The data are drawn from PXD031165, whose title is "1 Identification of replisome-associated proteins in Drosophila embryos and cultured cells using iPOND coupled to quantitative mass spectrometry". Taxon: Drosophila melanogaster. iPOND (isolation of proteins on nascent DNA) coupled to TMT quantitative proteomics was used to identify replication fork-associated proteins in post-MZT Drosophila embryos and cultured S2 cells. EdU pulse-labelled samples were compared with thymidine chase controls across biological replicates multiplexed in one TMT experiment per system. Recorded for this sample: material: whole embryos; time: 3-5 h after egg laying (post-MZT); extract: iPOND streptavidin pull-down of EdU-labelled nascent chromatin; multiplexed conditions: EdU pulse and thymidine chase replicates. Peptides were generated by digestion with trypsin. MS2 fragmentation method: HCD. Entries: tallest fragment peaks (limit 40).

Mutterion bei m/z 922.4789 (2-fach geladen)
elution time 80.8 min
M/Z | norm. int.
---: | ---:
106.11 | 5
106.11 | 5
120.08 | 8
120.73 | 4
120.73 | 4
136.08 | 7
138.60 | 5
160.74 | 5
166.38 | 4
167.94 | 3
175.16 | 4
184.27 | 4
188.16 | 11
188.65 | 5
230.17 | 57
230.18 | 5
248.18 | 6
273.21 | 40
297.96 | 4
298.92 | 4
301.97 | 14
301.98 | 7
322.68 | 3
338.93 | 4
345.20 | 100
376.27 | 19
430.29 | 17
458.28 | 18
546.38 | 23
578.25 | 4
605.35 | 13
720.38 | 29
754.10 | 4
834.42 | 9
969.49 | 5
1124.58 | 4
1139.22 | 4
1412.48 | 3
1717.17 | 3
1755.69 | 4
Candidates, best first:
1. (tmt)-DIFDNYGEDGLK(tmt) (confidence 99%)
Theoretical neutral mass: 1842.9405 Da
Mass error: +1.5 ppm
Explained intensity: 64%
Cleavages seen: 7 of 11
Source protein: DnaJ protein homolog 1 (DnaJ-1, Q24133)
Protein's organism: Drosophila melanogaster
Precursor neutral mass: 1842.943 Da
Fragment matches: immonium F 120.08 | immonium Y 136.08 | tag ion 230.17 | b1 345.20 | y1 376.27 | a2 430.29 | b2 458.28 | y3 546.38 | b3 605.35 | b4 720.38 | b5 834.42 | y8 1124.58